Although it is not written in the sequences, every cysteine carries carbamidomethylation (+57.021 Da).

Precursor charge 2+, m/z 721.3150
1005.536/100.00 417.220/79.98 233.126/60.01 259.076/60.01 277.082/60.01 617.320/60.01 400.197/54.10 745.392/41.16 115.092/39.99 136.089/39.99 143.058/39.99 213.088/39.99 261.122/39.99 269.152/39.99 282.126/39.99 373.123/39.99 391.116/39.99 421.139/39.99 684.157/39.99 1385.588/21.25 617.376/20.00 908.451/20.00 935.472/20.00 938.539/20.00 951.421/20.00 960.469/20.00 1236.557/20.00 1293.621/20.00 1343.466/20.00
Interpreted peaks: y3+ +NQR at 417.220; y5+ +SL at 617.320; y6+ +Q at 745.392; y7+ +Y at 908.451; y8+ +P at 1005.536; b2+ +EM(ox) at 277.082; y3-NH3+ at 400.197; b2-CH4SO+ at 213.088; b2-H2O+ at 259.076; int(PY-CO) at 233.126; int(PY) at 261.122
Top hit: EM(ox)CPYQSLNQR - 0.99
PTMs: oxidation on M2
Molecular formula: C58H92N18O21S2
Calculated mass: 1440.6126 Da
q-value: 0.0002
Neutral mass: 1440.615 Da

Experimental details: Phosphoproteomic-style LC-MS/MS runs of what is probably Klebsiella pneumoniae, with peptides enriched by hydroxy acid-modified metal oxide chromatography (HAMMOC). Runs include enriched samples, a precipitate fraction and a magA-labelled sample set, each in duplicate. Peptides were produced with trypsin as the protease.